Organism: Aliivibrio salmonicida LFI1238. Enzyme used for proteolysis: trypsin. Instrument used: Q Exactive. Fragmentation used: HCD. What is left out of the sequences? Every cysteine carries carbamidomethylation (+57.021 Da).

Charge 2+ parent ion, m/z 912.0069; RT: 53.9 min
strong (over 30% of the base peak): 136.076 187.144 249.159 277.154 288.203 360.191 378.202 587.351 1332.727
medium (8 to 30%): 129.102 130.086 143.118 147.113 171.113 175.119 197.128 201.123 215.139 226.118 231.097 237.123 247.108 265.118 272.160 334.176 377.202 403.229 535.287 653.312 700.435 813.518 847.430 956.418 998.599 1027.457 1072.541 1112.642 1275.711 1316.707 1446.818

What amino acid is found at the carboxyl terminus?
Residue: arginine (R).

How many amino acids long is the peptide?
16 residues in total.

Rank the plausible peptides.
{"LYTIGYNGQLIALDLR": "99%"}

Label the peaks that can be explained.
y1 175.119; y2 288.203; y3 403.229; y5 587.351; y6 700.435; y7 813.518; y9 998.599; y10 1112.642; y11 1275.711; y12 1332.727; b2 277.154; b3 378.202; b3-18 360.191; a2 249.159; int. IG-28 143.118; int. IG 171.113; int. TI-28 187.144; int. TI-18 197.128; int. TI 215.139; int. YT-28 237.123; int. YT-18 247.108; int. YT 265.118; int. TIG 272.160; int. IGY 334.176; imm(Y) 136.076
Probably mixed in: FRELATEVGSLLTYEATSDFETEK [z=3] - y1 147.113; y3 377.202; y5 653.312; b7 847.430; y8 956.418; y9 1027.457